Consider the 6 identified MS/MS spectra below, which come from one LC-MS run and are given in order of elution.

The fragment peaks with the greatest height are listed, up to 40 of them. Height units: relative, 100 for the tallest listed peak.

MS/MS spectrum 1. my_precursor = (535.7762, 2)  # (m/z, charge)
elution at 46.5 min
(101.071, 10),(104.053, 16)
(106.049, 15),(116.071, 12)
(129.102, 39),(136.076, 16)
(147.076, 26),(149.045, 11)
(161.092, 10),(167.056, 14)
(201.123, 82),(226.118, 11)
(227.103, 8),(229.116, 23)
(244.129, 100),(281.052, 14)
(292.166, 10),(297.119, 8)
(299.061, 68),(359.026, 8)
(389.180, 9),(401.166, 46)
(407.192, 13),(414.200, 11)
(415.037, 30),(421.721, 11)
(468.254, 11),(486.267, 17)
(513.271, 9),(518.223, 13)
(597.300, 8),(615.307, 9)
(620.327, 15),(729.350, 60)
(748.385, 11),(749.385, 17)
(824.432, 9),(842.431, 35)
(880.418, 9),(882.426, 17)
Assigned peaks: y4 486.267, y5 +E 615.307, y6 +N 729.350, y7 +I 842.431, y7(2+) 421.721, b2 +DL 229.116, y1-H2O 129.102, y4-H2O 468.254, y5-H2O 597.300, y7-H2O 824.432, a2 201.123
Leading candidate: DLINEHTTK - 0.85

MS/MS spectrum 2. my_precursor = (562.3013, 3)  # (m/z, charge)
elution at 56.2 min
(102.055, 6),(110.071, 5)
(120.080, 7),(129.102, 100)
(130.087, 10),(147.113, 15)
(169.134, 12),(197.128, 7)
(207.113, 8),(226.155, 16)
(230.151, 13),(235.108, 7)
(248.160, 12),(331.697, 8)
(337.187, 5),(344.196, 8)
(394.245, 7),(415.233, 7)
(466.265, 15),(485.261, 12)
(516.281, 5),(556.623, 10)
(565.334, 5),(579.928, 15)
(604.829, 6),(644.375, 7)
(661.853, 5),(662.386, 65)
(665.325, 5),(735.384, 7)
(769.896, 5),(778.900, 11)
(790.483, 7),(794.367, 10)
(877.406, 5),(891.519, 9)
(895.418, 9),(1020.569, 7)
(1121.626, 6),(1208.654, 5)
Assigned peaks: y1 +K 147.113, y2 +T 248.160, y4 +FA 466.265, y5 +V 565.334, y6 +P 662.386, y6(2+) 331.697, y7 +K 790.483, y9 +ET 1020.569, y10 +T 1121.626, y11 +S 1208.654, y11(2+) 604.829, y12(2+) +N 661.853, y13(2+) +F 735.384, y14(2+) +S 778.900, b6 665.325, b7 +E 794.367, b8 +T 895.418, b14(2+) 769.896, y1-H2O 129.102, y1-NH3 130.087, y2-H2O 230.151, y6-H2O 644.375, b8-H2O 877.406, precursor-NH3(3+) 556.623, int(PV-CO) 169.134, int(PV) 197.128, int(SF-CO) 207.113, int(KP) 226.155, int(SF) 235.108, int(PVF) 344.196, int(PVFA) 415.233, int(PVFAT) 516.281, E immonium 102.055, F immonium 120.080
Leading candidate: KSFNSTETKPVFATK - 0.99

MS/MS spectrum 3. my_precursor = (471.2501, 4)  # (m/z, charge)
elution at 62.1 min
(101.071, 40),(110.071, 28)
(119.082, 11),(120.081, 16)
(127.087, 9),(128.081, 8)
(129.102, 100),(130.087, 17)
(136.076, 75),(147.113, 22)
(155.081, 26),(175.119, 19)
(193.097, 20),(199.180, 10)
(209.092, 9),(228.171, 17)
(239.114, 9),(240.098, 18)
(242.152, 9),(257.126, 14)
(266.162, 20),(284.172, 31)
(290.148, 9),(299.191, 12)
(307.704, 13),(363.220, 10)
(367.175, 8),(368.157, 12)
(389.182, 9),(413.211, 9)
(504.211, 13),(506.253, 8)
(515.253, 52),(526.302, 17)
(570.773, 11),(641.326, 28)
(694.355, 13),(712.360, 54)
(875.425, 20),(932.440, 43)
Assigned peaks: y1 +K 147.113, y2 +H 284.172, y3 +E 413.211, y4 +L 526.302, y5 +D 641.326, y6 +A 712.360, y7 +Y 875.425, y8 +G 932.440, y9(2+) +P 515.253, b2 +VK 228.171, b5(2+) +IQQ 299.191, b6(2+) +Q 363.220, y1-H2O 129.102, y1-NH3 130.087, y2-H2O 266.162, y6-H2O 694.355, y9-H2O(2+) 506.253, y10-NH3(2+) 570.773, int(PG-CO) 127.087, int(PG) 155.081, int(IQ) 242.152, int(QQ) 257.126, int(PGYA) 389.182, int(PGYAD) 504.211, Q immonium 101.071, H immonium 110.071, Y immonium 136.076
Leading candidate: VKIQQQQPGYADLEHK - 0.99

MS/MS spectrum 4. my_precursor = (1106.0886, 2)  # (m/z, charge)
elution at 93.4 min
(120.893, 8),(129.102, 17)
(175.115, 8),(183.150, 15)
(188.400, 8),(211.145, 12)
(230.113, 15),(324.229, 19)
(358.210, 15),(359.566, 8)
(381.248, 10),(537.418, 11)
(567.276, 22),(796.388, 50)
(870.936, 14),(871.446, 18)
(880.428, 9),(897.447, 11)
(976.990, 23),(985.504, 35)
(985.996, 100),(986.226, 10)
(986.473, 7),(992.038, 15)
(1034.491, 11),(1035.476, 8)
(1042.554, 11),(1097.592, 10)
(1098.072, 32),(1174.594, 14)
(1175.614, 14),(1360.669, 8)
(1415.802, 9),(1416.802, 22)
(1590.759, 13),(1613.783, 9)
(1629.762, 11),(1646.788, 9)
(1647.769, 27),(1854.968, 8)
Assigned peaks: y2 +PN 230.113, y3 +K 358.210, y7 796.388, y8 +T 897.447, y9 +H 1034.491, y15 1646.788, y16(2+) +L 880.428, y18(2+) +PL 985.504, b13 1415.802, y15-NH3 1629.762, y16-H2O(2+) 871.446, y17-H2O 1854.968, y18-NH3(2+) 976.990, precursor-NH3(2+) 1097.592, int(IPL) 324.229
Leading candidate: KIPLLGPTLEDHTPPEDKPN - 0.90

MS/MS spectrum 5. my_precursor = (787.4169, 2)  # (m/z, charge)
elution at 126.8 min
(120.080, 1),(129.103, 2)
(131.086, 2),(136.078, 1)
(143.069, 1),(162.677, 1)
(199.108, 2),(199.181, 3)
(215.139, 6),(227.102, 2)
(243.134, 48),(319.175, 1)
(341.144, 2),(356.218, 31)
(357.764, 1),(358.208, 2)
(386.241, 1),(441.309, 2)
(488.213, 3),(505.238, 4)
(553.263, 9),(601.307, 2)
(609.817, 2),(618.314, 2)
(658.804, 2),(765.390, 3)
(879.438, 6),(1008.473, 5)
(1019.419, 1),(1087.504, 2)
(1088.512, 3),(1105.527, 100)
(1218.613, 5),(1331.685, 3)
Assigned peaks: y3 +GSR 319.175, y5 +GE 505.238, y6 +I 618.314, y7 +F 765.390, y8 +N 879.438, y9 +E 1008.473, y10 +P 1105.527, y10(2+) 553.263, y11 +I 1218.613, y11(2+) 609.817, y12 +L 1331.685, b2 +LE 243.134, b3 +L 356.218, y5-NH3 488.213, y10-H2O 1087.504, y10-NH3 1088.512, y11-NH3(2+) 601.307, a2 215.139, int(PE-CO) 199.108, int(PE) 227.102, int(PEN) 341.144, F immonium 120.080
Leading candidate: LELIPENFIGEGSR - 0.99

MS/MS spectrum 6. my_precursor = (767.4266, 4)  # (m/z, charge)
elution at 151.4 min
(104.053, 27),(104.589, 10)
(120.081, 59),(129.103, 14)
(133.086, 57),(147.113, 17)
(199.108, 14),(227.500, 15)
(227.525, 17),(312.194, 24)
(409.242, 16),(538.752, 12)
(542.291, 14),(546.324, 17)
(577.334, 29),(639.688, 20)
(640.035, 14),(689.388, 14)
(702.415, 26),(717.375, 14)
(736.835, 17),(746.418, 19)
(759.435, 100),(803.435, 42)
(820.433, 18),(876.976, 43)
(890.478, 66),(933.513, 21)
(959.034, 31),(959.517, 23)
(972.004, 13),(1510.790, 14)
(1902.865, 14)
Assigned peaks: y1 +K 147.113, y6 546.324, y8 +GV 702.415, y9 +G 759.435, y10 +M 890.478, y15(2+) 746.418, y17(2+) +NF 876.976, b2 +TP 199.108, b3 +L 312.194, b4 +P 409.242, b6 +PA 577.334, b18(2+) 959.034, b18(3+) 639.688, y1-H2O 129.103, M immonium 104.053, F immonium 120.081
Leading candidate: TPLPPAPAPKKESNFLIDFLMGGVSAAVAK - 0.90

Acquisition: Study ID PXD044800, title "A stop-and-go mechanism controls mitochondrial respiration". organism=Saccharomyces cerevisiae. Recorded for this sample: material: mitochondria. The protein sample was treated with trypsin for digestion. Instrument for these spectra: Orbitrap Exploris 480.